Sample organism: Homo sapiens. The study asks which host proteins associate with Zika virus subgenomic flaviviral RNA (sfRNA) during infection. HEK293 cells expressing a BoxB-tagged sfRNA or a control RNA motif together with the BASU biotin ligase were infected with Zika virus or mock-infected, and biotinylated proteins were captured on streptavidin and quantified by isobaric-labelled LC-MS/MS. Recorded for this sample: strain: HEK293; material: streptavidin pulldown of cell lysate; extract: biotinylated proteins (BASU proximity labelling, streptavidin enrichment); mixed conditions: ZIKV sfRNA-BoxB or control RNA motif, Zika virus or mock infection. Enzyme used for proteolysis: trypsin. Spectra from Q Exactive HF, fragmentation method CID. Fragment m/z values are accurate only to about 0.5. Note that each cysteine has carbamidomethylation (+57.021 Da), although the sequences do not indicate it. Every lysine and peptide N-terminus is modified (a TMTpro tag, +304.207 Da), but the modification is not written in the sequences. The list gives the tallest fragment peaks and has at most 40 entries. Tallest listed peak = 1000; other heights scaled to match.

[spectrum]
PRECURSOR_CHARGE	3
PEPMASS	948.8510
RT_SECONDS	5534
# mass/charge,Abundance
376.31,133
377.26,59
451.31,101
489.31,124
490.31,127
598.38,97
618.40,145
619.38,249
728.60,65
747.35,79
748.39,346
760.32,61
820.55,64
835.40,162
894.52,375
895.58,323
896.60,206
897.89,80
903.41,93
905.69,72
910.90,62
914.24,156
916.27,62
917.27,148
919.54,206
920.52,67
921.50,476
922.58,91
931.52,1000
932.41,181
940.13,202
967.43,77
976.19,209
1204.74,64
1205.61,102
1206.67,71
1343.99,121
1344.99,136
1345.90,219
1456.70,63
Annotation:
- 894.52: y5
- 748.39: b4
- 976.19: b16^2
- 919.54: b15^2
- 1205.61: y8
- 451.31: y1
- 598.38: y2
- 728.60: b11^2
- 820.55: b13^2
Proposed sequence: EASRPPEEPSAPSPTLPAQFK (highly likely)
Mass error: -0.1 ppm; Bonds covered: 7 of 20; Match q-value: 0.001; From protein: Negative elongation factor A (NELFA, Q9H3P2); Species: Homo sapiens; Neutral mass: 2843.531 Da